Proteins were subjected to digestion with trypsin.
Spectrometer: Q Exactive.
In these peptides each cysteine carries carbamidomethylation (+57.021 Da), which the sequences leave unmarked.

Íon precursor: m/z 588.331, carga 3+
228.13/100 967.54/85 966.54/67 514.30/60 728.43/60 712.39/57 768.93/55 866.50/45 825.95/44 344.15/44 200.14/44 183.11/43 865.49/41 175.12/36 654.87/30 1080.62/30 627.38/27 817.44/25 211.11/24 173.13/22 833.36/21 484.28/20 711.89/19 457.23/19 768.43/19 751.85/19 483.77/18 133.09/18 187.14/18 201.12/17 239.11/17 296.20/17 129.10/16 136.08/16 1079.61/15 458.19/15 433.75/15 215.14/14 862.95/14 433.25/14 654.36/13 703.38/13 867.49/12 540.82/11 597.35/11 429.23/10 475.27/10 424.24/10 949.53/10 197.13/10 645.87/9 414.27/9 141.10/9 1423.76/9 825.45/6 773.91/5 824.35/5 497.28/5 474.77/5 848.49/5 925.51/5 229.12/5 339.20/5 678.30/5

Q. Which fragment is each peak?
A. 175.12 y(1) | 514.30 y(4) | 627.38 y(5) | 728.43 y(6) | 865.49 y(7) | 433.25 y(7)++ | 966.54 y(8) | 483.77 y(8)++ | 711.89 y(12)++ | 768.43 y(13)++ | 825.45 y(14)++ | 228.13 b(2) | 497.28 y(4)-NH3 | 424.24 y(7)-H2O++ | 474.77 y(8)-H2O++ | 211.11 b(2)-NH3 | 200.14 a(2) | 187.14 int. IT-CO | 197.13 int. IT-H2O | 215.14 int. IT | 239.11 int. TH | 344.15 int. IDD | 457.23 int. IDDL | 458.19 int. NIDD | 433.75 y(7)++ 13C | 484.28 y(8)++ 13C | 866.50 y(7) 13C

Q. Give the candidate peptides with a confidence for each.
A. INIDDLITHTLPLER [very high]

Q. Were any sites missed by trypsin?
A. Zero.

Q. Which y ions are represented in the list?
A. y1, y4, y5, y6, y7, y8, y12, y13 and y14.

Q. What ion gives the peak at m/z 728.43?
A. mz=728.43; ion=y(6); description=the last 6 residues (TLPLER), charge 1+

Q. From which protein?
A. S-(hydroxymethyl)glutathione dehydrogenase (DM43_5426, A0AA89CE99, Burkholderia cepacia), residues 334 to 348; it is shared, with other genes numbering 6.